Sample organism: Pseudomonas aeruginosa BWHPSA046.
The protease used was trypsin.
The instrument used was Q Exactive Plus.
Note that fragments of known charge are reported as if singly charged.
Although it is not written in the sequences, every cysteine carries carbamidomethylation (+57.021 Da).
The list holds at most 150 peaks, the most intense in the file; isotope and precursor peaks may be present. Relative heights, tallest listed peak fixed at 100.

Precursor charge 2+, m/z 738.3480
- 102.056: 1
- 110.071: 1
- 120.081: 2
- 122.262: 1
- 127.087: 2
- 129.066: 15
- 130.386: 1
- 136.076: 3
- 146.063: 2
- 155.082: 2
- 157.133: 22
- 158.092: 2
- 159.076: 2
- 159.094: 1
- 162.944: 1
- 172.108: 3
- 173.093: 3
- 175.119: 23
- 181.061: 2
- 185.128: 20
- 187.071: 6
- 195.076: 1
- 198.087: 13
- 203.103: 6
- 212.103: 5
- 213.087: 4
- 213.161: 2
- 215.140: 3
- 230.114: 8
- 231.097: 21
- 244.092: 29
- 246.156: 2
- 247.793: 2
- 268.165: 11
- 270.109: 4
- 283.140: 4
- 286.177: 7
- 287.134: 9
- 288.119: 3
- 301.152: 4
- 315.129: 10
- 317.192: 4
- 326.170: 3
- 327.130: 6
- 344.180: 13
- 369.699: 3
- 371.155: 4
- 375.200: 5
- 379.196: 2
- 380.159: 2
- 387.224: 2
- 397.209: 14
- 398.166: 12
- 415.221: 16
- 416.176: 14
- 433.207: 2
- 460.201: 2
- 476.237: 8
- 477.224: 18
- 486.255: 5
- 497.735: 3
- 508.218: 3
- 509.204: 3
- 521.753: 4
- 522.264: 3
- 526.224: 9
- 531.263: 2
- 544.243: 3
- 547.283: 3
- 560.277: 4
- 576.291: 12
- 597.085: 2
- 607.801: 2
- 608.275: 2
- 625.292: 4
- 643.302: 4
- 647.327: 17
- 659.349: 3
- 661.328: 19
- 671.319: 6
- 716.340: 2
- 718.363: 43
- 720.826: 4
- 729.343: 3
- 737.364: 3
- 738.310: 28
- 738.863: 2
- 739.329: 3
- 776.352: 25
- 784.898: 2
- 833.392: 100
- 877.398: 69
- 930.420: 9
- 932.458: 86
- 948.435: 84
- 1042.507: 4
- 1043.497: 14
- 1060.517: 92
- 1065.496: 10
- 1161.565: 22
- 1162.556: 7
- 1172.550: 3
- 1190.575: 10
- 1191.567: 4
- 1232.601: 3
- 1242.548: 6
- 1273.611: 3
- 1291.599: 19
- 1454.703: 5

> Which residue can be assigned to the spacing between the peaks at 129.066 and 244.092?
The match is aspartate (D): gap 115.026, residue mass 115.027.

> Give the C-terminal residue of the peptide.
Arginine (R)

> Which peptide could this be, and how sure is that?
GADATQVDAAVCAAR (near certain)

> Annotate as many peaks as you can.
[(129.066, "b(2)"), (155.082, "int AT-H2O"), (158.092, "y(1)-NH3"), (159.076, "int AD-CO"), (173.093, "int AT"), (175.119, "y(1)"), (187.071, "int AD"), (212.103, "int TQ-H2O"), (230.114, "int TQ"), (244.092, "b(3)"), (246.156, "y(2)"), (270.109, "int DAT-H2O"), (283.140, "int ATQ-H2O"), (287.134, "a(4)"), (288.119, "int DAT"), (301.152, "int ATQ"), (315.129, "b(4)"), (317.192, "y(3)"), (398.166, "b(5)-H2O"), (416.176, "b(5)"), (460.201, "y(4)-NH3"), (477.224, "y(4)"), (521.753, "y(10)-H2O++"), (526.224, "b(6)-H2O"), (576.291, "y(5)"), (607.801, "y(12)-H2O++"), (625.292, "b(7)-H2O"), (643.302, "b(7)"), (647.327, "y(6)"), (718.363, "y(7)"), (729.343, "prec-H2O++"), (833.392, "y(8)"), (932.458, "y(9)"), (1042.507, "y(10)-H2O"), (1043.497, "y(10)-NH3"), (1060.517, "y(10)"), (1161.565, "y(11)"), (1232.601, "y(12)")]